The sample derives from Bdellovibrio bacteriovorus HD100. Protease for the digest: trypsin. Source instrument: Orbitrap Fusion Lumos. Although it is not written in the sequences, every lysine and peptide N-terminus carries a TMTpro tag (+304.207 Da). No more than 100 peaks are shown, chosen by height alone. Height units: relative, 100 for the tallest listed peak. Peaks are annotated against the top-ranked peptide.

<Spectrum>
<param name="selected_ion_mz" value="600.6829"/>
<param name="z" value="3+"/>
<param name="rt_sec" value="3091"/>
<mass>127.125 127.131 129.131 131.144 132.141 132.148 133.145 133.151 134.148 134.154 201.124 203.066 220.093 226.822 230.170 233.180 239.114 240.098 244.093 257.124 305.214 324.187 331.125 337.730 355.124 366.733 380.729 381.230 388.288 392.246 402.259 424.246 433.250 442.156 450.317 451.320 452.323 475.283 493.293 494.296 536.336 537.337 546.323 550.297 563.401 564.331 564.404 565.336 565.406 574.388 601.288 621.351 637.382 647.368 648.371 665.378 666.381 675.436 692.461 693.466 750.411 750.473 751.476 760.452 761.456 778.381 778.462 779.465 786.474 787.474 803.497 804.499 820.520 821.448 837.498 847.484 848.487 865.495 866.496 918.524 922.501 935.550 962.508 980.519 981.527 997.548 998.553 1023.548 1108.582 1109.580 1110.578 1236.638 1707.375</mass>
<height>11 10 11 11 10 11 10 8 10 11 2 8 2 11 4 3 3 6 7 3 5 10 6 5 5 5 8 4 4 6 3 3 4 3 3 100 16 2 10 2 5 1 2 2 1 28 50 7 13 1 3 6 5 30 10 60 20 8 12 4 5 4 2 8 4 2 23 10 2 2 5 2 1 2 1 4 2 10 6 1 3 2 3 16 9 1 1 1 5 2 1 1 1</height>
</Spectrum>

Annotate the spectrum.
y1 = 451.320, b4 = 665.378, y2 = 564.404, b4-H2O = 647.368, b3 = 564.331, b5 = 778.462, b4 isotope = 666.381, y1 isotope = 452.323, b7 = 980.519, y2 isotope = 565.406, y3 = 692.461, tag reporter = 134.154, tag reporter = 132.148, tag reporter = 129.131, tag reporter = 131.144, tag reporter = 127.125, b4-H2O isotope = 648.371, b6 = 865.495, tag reporter = 132.141, b5 isotope = 779.465, tag reporter = 127.131, tag reporter = 134.148, tag reporter = 133.145, b2 = 493.293, b7 isotope = 981.527, b5-H2O = 760.452, int(SD) = 203.066, y3-NH3 = 675.436, tag reporter = 133.151, int(DQ) = 244.093, b3 isotope = 565.336, int(SDQ) = 331.125, b6 isotope = 866.496, b1 = 392.246, a3 = 536.336, a4 = 637.382, whole tag = 305.214, b8 = 1108.582, y4-NH3 = 803.497, y3 isotope = 693.466, b6-H2O = 847.484, b5-H2O isotope = 761.456, a5 = 750.473, int(QQ) = 257.124, b7-H2O = 962.508, b8 isotope = 1109.580, b2-H2O = 475.283, b3-H2O = 546.323, b2 isotope = 494.296, int(LS) = 201.124, b6-H2O isotope = 848.487, y4-NH3 isotope = 804.499, y5 = 935.550, a5 isotope = 751.476, a3 isotope = 537.337, y4 = 820.520, a6 = 837.498, b9 = 1236.638, y5-NH3 = 918.524, b8 2nd isotope = 1110.578

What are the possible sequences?
STATLSDQQIK
Assignment confidence: 0.99

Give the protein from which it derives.
Uncharacterized protein (Bd0075, Q6MRK3), residues 220 to 230.